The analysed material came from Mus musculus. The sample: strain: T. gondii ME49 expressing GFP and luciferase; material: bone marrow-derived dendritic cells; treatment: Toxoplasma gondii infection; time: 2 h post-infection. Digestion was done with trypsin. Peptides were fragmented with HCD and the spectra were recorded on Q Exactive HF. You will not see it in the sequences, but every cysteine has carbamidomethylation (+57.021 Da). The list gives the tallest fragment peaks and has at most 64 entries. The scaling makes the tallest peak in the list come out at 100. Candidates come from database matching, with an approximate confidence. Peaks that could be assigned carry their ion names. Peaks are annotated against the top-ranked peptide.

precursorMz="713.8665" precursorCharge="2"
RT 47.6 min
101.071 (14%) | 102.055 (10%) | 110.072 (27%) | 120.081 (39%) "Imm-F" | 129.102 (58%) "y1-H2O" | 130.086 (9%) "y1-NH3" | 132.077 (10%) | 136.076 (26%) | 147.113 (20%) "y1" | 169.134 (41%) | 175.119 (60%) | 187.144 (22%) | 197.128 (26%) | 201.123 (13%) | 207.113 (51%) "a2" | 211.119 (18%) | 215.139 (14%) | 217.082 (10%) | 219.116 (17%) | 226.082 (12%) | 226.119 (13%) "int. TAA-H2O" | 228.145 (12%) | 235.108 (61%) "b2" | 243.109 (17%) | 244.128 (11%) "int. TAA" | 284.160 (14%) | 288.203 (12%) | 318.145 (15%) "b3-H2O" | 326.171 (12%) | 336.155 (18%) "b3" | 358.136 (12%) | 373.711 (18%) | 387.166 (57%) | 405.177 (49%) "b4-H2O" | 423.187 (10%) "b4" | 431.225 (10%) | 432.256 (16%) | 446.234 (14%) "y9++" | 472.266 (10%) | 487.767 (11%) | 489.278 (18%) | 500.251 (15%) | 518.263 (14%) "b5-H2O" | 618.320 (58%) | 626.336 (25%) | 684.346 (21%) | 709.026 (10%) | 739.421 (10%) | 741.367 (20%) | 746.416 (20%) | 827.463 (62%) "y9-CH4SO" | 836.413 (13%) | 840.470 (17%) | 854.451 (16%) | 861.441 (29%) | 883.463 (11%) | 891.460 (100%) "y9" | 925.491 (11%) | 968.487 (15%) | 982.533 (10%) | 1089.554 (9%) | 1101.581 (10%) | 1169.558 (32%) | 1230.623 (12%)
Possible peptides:
- SFTSIPSGLTAAM(+15.99)K [fairly high]
Modifications: oxidation on M13
Formula: C62H103N15O21S
Share of listed intensity explained: 38%
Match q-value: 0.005
Species: Mus musculus
Precursor neutral mass: 1425.718 Da
Residues the ladder does not order: S1-F2, P6-M13